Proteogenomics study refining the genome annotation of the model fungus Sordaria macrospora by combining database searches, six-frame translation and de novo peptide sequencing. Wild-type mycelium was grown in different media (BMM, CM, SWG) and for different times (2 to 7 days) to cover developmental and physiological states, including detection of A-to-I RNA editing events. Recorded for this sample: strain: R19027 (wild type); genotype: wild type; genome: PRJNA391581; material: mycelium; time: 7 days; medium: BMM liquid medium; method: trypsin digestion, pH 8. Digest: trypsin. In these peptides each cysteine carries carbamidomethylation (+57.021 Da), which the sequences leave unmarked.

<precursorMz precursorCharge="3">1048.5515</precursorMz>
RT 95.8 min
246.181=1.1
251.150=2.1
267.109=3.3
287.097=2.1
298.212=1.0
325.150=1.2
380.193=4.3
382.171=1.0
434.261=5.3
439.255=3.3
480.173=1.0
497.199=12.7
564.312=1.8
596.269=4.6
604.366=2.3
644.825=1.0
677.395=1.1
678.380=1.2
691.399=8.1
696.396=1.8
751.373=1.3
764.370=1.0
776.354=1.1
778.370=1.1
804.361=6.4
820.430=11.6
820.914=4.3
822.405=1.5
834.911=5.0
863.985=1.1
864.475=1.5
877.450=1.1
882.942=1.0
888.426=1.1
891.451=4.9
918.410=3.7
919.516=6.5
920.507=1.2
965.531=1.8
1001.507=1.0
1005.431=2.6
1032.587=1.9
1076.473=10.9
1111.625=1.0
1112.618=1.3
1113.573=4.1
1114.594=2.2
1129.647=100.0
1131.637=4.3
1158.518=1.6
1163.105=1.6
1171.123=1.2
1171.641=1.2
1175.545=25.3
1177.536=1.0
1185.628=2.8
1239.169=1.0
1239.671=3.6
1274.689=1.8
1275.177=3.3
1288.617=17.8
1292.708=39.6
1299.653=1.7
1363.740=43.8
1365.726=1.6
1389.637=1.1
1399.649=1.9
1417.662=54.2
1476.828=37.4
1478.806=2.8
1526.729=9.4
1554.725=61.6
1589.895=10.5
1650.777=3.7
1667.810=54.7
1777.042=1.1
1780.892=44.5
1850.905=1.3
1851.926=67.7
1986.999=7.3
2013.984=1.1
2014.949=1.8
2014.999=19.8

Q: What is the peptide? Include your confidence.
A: (pyro)-QVNGDVAHNSAVIEHLLAYPIVESGISTVK (high)

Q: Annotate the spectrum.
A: 1129.647: y11 | 1851.926: b18 | 1554.725: b15 | 1667.810: b16 | 1417.662: b14 | 1780.892: b17 | 1363.740: y13 | 1292.708: y12 | 1476.828: y14 | 1175.545: b12 | 2014.999: b19 | 1288.617: b13 | 497.199: b5 | 820.430: y8 | 1076.473: b11 | 1589.895: y15 | 1526.729: a15 | 691.399: y7 | 1986.999: a19 | 919.516: y9 | 804.361: b8 | 434.261: y4 | 596.269: b6 | 380.193: int(IEH) | 918.410: b9 | 1650.777: b16-NH3 | 439.255: int(PIVE) | 267.109: int(EH) | 1005.431: b10 | 604.366: y6 | 287.097: int(NGD) | 251.150: int(HL) | 1032.587: y10 | 1399.649: b14-H2O | 1274.689: y24²⁺ | 1158.518: b12-NH3 | 1112.618: y11-NH3 | 325.150: b3 | 863.985: y16²⁺ | 246.181: y2 | 1239.169: y23²⁺ | 480.173: b5-NH3 | 382.171: b4 | 1111.625: y11-H2O | 298.212: int(LLA) | 644.825: b13²⁺

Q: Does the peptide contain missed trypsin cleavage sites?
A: Count: 0.